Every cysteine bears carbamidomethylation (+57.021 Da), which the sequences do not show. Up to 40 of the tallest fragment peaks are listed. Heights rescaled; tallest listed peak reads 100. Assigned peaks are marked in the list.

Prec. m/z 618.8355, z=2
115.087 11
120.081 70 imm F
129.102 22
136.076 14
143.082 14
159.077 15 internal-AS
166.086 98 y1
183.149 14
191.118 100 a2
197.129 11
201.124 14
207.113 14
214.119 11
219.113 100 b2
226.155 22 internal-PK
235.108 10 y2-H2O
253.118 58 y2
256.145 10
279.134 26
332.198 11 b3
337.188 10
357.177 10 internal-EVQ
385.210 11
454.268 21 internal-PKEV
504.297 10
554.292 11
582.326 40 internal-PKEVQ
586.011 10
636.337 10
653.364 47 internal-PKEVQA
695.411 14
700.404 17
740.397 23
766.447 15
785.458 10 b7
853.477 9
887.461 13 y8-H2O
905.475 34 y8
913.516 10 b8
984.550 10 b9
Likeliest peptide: AFLPKEVQASF (secure, 99%)
Mods: none | Chemical formula: C59H89N13O16 | Calculated monoisotopic mass: 1235.6550 Da | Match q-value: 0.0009 | Observed mass: 1235.656 Da

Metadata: The material is from Caenorhabditis elegans. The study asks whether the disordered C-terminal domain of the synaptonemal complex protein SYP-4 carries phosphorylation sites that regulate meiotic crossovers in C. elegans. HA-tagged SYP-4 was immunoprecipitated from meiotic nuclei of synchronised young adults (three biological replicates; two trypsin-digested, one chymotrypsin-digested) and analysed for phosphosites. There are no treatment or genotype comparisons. Experimental condition: strain: syp-4::ha(ie29); gfp::cosa-1(meIs8); genotype: HA-tagged SYP-4, GFP-tagged COSA-1; material: meiotic nuclei from germline; time: young adult (48 hours after L1); medium: peptone-enriched nematode growth medium with E. coli OP50; treatment: bait: anti-HA antibody (SYP-4::HA); extract: anti-HA immunoprecipitation, in-gel digestion. enzyme=chymotrypsin.